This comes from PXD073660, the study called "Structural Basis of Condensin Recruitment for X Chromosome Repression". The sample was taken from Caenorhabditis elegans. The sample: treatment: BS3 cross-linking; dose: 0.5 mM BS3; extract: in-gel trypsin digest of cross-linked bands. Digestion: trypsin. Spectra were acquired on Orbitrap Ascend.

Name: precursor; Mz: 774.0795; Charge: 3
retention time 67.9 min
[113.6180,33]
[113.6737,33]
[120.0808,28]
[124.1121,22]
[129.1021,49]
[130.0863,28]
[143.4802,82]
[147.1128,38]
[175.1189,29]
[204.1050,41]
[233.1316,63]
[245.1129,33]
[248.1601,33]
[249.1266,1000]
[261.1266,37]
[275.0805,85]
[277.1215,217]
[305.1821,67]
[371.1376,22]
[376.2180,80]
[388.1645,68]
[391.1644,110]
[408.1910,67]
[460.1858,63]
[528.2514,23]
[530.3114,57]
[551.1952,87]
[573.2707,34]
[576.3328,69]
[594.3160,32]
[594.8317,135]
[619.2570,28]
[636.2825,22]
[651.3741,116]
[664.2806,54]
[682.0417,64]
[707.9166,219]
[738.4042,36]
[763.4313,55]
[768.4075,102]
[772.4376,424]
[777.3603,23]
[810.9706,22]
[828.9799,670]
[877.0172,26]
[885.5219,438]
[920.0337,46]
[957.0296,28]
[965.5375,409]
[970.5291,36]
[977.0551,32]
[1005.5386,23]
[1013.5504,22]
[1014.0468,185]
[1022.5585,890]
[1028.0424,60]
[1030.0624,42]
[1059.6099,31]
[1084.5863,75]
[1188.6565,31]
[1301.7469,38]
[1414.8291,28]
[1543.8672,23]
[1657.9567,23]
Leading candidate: M[+31.9898]INC[+57.0215]LLELLELRVDTVAGTK - probable
Theoretical neutral mass: 2319.2178 Da
Intensity explained: 85%
Organism: Caenorhabditis elegans
Neutral mass: 2319.217 Da
Stretches of unproven order: M1-I2, L11-D14, T15-V16
Matched peaks: y1-H2O at 129.1021, y1-NH3 at 130.0863, y1 at 147.1128, y2 at 248.1601, a2 at 249.1266, int(NC[+57.0215]) at 275.0805, b2 at 277.1215, y3 at 305.1821, y4 at 376.2180, int(INC[+57.0215]) at 388.1645, b3 at 391.1644, y10(2+) at 530.3114, b4 at 551.1952, y6 at 576.3328, y11(2+) at 594.8317, a5 at 636.2825, y12(2+) at 651.3741, b5 at 664.2806, y18(3+) at 682.0417, y13(2+) at 707.9166, y14-H2O(2+) at 763.4313, precursor-NH3(3+) at 768.4075, y14(2+) at 772.4376, b6 at 777.3603, y15(2+) at 828.9799, y16(2+) at 885.5219, y17-NH3(2+) at 957.0296, y17(2+) at 965.5375, y18-H2O(2+) at 1013.5504, y18-NH3(2+) at 1014.0468, y18(2+) at 1022.5585, b18-H2O(2+) at 1028.0424, y10 at 1059.6099, y11 at 1188.6565, y12 at 1301.7469, y13 at 1414.8291, y14 at 1543.8672